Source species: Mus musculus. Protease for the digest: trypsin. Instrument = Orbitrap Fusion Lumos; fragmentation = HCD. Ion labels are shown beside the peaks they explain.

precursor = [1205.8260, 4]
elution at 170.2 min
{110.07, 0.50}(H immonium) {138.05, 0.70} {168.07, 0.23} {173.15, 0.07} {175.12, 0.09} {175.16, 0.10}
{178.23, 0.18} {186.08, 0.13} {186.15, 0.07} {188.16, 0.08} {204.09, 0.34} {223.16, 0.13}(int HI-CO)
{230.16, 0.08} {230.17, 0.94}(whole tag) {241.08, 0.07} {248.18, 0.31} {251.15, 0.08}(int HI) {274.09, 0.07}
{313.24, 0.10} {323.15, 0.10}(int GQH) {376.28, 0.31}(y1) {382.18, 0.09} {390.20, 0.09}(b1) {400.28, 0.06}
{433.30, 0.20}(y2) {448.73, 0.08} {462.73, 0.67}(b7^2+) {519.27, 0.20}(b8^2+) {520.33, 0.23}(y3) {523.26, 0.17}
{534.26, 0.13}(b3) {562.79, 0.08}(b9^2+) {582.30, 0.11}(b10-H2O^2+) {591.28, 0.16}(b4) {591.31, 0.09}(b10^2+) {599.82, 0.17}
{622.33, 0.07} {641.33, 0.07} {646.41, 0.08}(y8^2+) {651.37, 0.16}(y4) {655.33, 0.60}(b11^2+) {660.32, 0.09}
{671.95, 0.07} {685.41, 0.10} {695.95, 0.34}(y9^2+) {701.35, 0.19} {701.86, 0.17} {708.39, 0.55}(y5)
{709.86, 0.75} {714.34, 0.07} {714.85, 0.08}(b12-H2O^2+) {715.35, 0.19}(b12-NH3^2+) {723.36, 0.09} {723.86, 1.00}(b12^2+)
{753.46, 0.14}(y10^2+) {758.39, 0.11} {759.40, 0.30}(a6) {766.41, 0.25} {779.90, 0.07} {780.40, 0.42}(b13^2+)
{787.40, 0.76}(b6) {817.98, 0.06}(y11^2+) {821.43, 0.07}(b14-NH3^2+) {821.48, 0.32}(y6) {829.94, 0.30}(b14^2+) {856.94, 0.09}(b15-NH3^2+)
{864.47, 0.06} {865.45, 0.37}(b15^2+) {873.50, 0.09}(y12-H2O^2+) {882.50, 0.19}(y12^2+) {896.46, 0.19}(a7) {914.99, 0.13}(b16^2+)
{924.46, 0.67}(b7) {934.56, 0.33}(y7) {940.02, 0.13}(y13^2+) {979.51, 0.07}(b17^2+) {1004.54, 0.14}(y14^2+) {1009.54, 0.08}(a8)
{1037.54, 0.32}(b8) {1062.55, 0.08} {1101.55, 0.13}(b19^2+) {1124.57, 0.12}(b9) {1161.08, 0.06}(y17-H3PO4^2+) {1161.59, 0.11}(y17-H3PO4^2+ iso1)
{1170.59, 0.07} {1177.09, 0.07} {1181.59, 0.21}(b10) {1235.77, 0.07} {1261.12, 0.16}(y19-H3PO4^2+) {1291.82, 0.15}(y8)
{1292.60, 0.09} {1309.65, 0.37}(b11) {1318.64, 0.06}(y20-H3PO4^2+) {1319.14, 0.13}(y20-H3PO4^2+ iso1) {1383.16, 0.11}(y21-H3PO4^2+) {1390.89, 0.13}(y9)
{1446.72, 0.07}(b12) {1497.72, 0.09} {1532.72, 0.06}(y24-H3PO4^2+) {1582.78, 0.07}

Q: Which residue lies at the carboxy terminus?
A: Lysine (K).

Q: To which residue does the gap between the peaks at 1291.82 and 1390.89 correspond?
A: The spacing comes out at 99.07. That corresponds to valine (V), residue mass 99.07.

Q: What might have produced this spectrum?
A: (tmt)-C(cam)GSGPVHISGQHLVAVEEDAES(ph)EDEDEEDVK(tmt)LLGMSGK(tmt), probability 99%

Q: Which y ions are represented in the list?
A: y1, y2, y3, y4, y5, y6, y7, y8, y9, y10, y11, y12, y13 and y14.

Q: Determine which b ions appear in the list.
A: b1, b3, b4, b6, b7, b8, b9, b10, b11, b12, b13, b14, b15, b16, b17 and b19.

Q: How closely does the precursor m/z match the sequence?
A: The deviation from the calculated m/z of 1205.8276 is -1.4 ppm.